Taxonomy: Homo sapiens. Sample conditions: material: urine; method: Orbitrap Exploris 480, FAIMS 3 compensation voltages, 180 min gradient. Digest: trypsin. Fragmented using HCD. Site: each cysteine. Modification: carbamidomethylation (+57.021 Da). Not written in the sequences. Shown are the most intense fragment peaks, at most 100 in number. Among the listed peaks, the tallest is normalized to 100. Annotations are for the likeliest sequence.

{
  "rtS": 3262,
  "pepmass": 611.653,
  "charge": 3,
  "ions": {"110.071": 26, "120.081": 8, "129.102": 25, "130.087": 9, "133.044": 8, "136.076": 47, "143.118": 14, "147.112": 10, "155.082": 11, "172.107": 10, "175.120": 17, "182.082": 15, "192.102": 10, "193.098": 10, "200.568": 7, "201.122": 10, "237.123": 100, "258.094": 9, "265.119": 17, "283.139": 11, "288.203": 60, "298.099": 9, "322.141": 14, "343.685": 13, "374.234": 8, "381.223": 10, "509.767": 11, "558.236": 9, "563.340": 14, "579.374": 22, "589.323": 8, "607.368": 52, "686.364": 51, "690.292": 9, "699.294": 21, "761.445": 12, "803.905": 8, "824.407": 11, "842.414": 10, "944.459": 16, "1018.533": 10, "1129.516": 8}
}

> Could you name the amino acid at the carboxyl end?
The residue is arginine (R).

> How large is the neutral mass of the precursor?
Multiplying (m/z − 1.00728) by 3 gives a neutral mass of 1831.937 Da.

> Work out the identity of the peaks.
110.071: imm(H), 175.120: y1+, 283.139: int PGQ, 288.203: y2+, 343.685: y5++, 381.223: b7++, 509.767: b9++, 579.374: a5+, 607.368: b5+, 686.364: y5+, 761.445: b7+, 944.459: y7+, 1018.533: b9+, 1129.516: y9+

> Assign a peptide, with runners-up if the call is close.
HRVTLPGQEEPWDIR
Assignment confidence: 0.99

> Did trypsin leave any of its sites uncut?
1, namely after R2.

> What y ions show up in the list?
y1, y2, y5, y7 and y9.

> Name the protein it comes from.
Ubiquitin-related modifier 1 (URM1, Q9BTM9), residues 25 to 39.